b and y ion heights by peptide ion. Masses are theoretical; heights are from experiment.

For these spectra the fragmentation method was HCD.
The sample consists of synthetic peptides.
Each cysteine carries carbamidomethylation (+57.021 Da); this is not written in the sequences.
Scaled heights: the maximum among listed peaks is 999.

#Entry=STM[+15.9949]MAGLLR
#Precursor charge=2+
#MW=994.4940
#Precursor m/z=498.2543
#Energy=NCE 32
Ion m/z	Int.	Ion
175.119	240	y1+
189.087	140	b2+
288.203	72	y2+
336.122	149	b3+
401.287	44	y3+
404.214	72	y7++
454.738	33	y8++
458.309	613	y4+
467.163	16	b4+
529.346	821	y5+
660.386	999	y6+
807.422	362	y7+
END

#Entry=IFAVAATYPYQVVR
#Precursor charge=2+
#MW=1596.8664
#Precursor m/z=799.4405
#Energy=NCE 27
Ion m/z	Int.	Ion
175.119	53	y1+
261.160	495	b2+
274.187	48	y2+
332.197	851	b3+
373.256	39	y3+
431.265	174	b4+
462.751	8	y7++
501.314	18	y4+
502.302	126	b5+
513.274	5	y8++
548.793	9	y9++
573.340	91	b6+
584.311	5	y10++
633.846	9	y11++
664.378	26	y5+
669.364	5	y12++
674.387	41	b7+
761.430	999	y6+
837.451	29	b8+
924.494	586	y7+
1025.542	718	y8+
1096.579	731	y9+
1097.567	300	b10+
1167.616	979	y10+
1266.684	202	y11+
1337.721	218	y12+
1484.790	10	y13+
END

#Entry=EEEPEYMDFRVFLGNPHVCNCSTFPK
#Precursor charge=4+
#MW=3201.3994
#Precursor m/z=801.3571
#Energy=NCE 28
Ion m/z	Int.	Ion
147.113	137	y1+
244.166	721	y2+
259.092	319	b2+
388.135	106	b3+
391.234	73	y3+
673.803	354	y11++
678.333	83	y17+++
727.356	720	y18+++
739.344	73	y6+
759.335	101	y13++
765.698	210	y19+++
809.378	360	y20+++
843.379	50	b13++
853.387	127	y7+
863.733	537	y21+++
889.411	51	y15++
906.747	189	y22+++
939.098	999	y23+++
977.438	116	b16++
982.112	134	y24+++
1013.418	225	y8+
1090.530	68	y18++
1112.486	160	y9+
1249.545	51	y10+
END

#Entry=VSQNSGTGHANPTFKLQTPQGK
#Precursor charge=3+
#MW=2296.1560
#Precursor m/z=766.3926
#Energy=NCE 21
Ion m/z	Int.	Ion
187.108	158	b2+
204.134	80	y2+
429.209	118	b4+
516.241	168	b5+
530.293	195	y5+
622.854	226	y11++
658.352	175	y6+
674.310	176	b7+
679.875	122	y12++
715.394	282	y13++
763.871	188	b15++
771.436	314	y7+
783.923	196	y14++
812.434	284	y15++
820.413	285	b16++
862.958	111	y16++
884.442	247	b17++
891.468	738	y17++
934.966	775	b18++
934.984	775	y18++
983.492	150	b19++
992.006	999	y19++
1047.522	176	b20++
1053.471	155	b11+
1056.035	329	y20++
END

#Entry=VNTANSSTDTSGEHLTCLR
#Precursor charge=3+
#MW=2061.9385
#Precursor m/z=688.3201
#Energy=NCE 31
Ion m/z	Int.	Ion
175.119	261	y1+
214.119	999	b2+
288.203	70	y2+
315.166	396	b3+
386.203	43	b4+
400.216	77	y6++
448.234	213	y3+
493.248	62	y8++
536.764	113	y9++
549.281	478	y4+
587.278	491	b6+
587.288	491	y10++
644.801	241	y11++
662.365	320	y5+
695.325	428	y12++
738.841	631	y13++
782.357	719	y14++
799.424	394	y6+
839.378	856	y15++
874.897	375	y16++
925.421	381	y17++
928.467	117	y7+
982.442	87	y18++
985.488	314	y8+
1072.520	320	y9+
1173.568	230	y10+
1288.595	164	y11+
1389.643	122	y12+
1476.675	88	y13+
1563.707	69	y14+
END

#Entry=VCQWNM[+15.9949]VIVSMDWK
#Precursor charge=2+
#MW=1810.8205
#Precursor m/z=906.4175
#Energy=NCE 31
Ion m/z	Int.	Ion
147.113	155	y1+
260.106	615	b2+
333.192	477	y2+
388.165	265	b3+
448.219	201	y3+
666.292	999	y5+
765.360	582	y6+
878.444	779	y7+
977.512	251	y8+
1238.591	209	y10+
END

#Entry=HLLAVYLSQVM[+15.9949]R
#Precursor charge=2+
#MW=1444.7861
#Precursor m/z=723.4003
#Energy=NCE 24
Ion m/z	Int.	Ion
175.119	210	y1+
251.150	999	b2+
322.154	21	y2+
364.234	223	b3+
435.271	235	b4+
534.340	294	b5+
549.281	42	y4+
636.313	155	y5+
697.403	78	b6+
749.397	143	y6+
810.487	63	b7+
897.519	18	b8+
912.461	246	y7+
1011.529	136	y8+
1082.566	196	y9+
1124.646	21	b10+
1195.650	410	y10+
1308.734	49	y11+
END

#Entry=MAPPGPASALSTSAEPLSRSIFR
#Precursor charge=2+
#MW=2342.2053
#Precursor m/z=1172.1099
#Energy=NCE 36
Ion m/z	Int.	Ion
175.119	122	y1+
203.085	47	b2+
300.138	44	b3+
522.303	63	y4+
765.437	28	y6+
817.947	26	y15++
861.463	34	y16++
945.508	76	y18++
974.018	94	y19++
975.573	159	y8+
1022.545	219	y20++
1071.071	999	y21++
1106.590	73	y22++
END

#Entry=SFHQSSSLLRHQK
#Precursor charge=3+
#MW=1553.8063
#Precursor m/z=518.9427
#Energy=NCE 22
Ion m/z	Int.	Ion
147.113	63	y1+
235.108	129	b2+
275.171	53	y2+
372.167	212	b3+
500.225	83	b4+
528.301	307	y9++
592.331	731	y10++
640.828	159	b11++
660.860	999	y11++
704.858	155	b12++
END

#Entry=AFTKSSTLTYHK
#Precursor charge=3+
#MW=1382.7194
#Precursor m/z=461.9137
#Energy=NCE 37
Ion m/z	Int.	Ion
147.113	196	y1+
219.113	263	b2+
224.121	10	y3++
274.645	54	y4++
284.172	999	y2+
320.160	55	b3+
425.227	11	y7++
447.235	377	y3+
468.743	19	y8++
532.790	67	y9++
535.287	70	b5+
548.283	596	y4+
583.314	38	y10++
622.320	43	b6+
656.848	14	y11++
661.367	183	y5+
723.367	50	b7+
762.414	113	y6+
849.446	110	y7+
936.479	400	y8+
937.499	178	b9+
1064.573	41	y9+
END

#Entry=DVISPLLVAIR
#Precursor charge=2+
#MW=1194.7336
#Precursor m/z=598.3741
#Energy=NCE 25
Ion m/z	Int.	Ion
175.119	21	y1+
215.103	641	b2+
288.203	29	y2+
328.187	368	b3+
342.742	10	y6++
359.240	91	y3+
391.268	646	y7++
415.219	279	b4+
434.784	207	y8++
458.309	100	y4+
491.326	93	y9++
512.271	11	b5+
540.861	4	y10++
571.393	83	y5+
625.356	17	b6+
684.477	49	y6+
738.440	21	b7+
781.529	979	y7+
837.508	19	b8+
868.561	999	y8+
908.545	6	b9+
981.646	453	y9+
END

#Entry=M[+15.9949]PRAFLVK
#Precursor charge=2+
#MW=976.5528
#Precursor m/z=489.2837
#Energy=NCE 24
Ion m/z	Int.	Ion
147.113	999	y1+
246.181	206	y2+
310.155	51	b5++
359.265	25	y3+
366.697	152	b6++
416.231	57	b7++
619.302	154	b5+
732.386	657	b6+
831.455	959	b7+
END

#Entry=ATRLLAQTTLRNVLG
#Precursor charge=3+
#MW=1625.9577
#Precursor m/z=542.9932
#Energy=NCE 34
Ion m/z	Int.	Ion
173.092	716	b2+
189.123	170	y2+
329.193	40	b3+
377.732	30	b7++
428.256	43	b8++
442.277	31	b4+
555.361	160	b5+
558.336	41	y5+
613.372	145	b11++
626.398	228	b6+
670.394	999	b12++
671.420	208	y6+
719.928	554	b13++
754.457	130	b7+
772.468	136	y7+
873.515	135	y8+
END